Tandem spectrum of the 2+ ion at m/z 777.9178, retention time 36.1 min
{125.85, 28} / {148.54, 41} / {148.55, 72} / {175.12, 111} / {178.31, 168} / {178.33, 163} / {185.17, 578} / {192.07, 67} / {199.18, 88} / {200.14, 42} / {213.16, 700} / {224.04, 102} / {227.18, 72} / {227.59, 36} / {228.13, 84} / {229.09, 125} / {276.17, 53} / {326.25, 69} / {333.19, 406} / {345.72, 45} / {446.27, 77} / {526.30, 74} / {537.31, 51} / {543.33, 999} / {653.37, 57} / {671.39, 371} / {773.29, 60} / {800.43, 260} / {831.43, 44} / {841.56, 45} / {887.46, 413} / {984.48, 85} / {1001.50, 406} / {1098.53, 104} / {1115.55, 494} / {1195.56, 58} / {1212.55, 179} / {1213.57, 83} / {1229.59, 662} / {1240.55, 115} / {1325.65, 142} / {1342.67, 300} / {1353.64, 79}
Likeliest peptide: VLLNNNSEQPIGTR (0.99)
Mods: none | Chemical formula: C65H111N21O23 | Theoretical neutral mass: 1553.8162 Da | Precursor mass error: +3.1 ppm | Matched intensity: 84% | Bond coverage: 12 of 13 | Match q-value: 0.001 | Neutral mass: 1553.821 Da
Peak annotations: 175.12 [y(1)]; 276.17 [y(2)]; 333.19 [y(3)]; 446.27 [y(4)]; 543.33 [y(5)]; 671.39 [y(6)]; 800.43 [y(7)]; 887.46 [y(8)]; 1001.50 [y(9)]; 1115.55 [y(10)]; 1229.59 [y(11)]; 1342.67 [y(12)]; 213.16 [b(2)]; 326.25 [b(3)]; 526.30 [y(5)-NH3]; 653.37 [y(6)-H2O]; 984.48 [y(9)-NH3]; 1212.55 [y(11)-NH3]; 1325.65 [y(12)-NH3]; 537.31 [b(5)-NH3]; 185.17 [a(2)]; 199.18 [LL-CO internal]; 200.14 [LN-CO internal]; 227.18 [LL internal]; 228.13 [LN internal]; 229.09 [NN internal]

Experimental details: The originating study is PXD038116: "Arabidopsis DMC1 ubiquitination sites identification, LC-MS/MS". The study asks how the meiotic recombinase DMC1 of Arabidopsis is ubiquitinated and degraded. Recombinant DMC1 expressed in and purified from E. coli was ubiquitinated in vitro and analysed by LC-MS/MS to map ubiquitinated lysines. Sample details: organism: Arabidopsis thaliana; material: recombinant DMC1 protein purified from Escherichia coli; treatment: in vitro ubiquitination assay. Proteolysis: trypsin. Spectra from Orbitrap Fusion Lumos.